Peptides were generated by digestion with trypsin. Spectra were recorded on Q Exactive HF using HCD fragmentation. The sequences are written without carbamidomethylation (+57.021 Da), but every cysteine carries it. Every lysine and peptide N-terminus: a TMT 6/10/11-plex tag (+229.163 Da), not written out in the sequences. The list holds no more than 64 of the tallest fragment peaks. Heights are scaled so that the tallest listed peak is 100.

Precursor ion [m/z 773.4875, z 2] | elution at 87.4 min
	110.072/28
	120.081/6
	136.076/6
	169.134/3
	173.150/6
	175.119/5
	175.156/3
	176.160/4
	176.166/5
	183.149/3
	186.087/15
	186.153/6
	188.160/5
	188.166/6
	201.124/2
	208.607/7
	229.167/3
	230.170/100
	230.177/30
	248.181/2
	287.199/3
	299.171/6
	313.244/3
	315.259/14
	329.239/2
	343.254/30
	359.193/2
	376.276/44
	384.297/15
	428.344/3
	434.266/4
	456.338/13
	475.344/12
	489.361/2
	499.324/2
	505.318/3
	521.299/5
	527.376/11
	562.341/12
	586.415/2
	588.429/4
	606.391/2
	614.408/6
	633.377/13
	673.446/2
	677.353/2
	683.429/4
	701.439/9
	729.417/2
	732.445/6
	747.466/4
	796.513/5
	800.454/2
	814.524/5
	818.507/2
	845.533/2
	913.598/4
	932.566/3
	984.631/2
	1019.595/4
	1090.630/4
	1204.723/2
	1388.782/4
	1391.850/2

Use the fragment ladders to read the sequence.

In neutral form, the 2+ precursor at m/z 773.4875 has a mass of 1544.960 Da.

Start at 19.018 (water plus a proton) and follow the y series from the C-terminus:
y1 376.276: +357.258 = K(+229.16)
y2 505.318: +129.042 = E
y3 562.341: +57.023 = G
y4 633.377: +71.036 = A
y5 732.445: +99.068 = V
y6 845.533: +113.088 = L/I
y7 932.566: +87.033 = S
y8 1019.595: +87.029 = S
y9 1090.630: +71.035 = A
Delta (MH+ - last y): 455.34 = a mass that would fit L/I + L/I, after taking off the terminal +229.16

Beginning at a proton (1.007), read the b ions from the N-terminus:
b1 343.254: +342.247 = L/I with the terminal +229.16
b2 456.338: +113.084 = L/I
b3 527.376: +71.038 = A
b4 614.408: +87.032 = S
b5 701.439: +87.031 = S
b6 814.524: +113.085 = L/I
b7 913.598: +99.074 = V
b8 984.631: +71.033 = A
MH+ minus water minus the last b ion: 543.33 = maybe K(+229.16) + W; order not shown

LIASSLVAGEK matches; calculated mass 1544.954 Da. These steps cannot tell L from I.

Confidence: 99%
Explained peaks: 230.170 [tag ion] | 376.276 [y1] | 343.254 [b1] | 315.259 [a1] | 633.377 [y4] | 456.338 [b2] | 562.341 [y3] | 527.376 [b3] | 701.439 [b5] | 732.445 [y5] | 614.408 [b4] | 814.524 [b6] | 796.513 [b6-H2O] | 683.429 [b5-H2O] | 913.598 [b7] | 1019.595 [y8] | 1090.630 [y9] | 505.318 [y2] | 428.344 [a2] | 932.566 [y7] | 845.533 [y6] | 984.631 [b8] | 673.446 [a5] | 586.415 [a4] | 359.193 [internal IASS]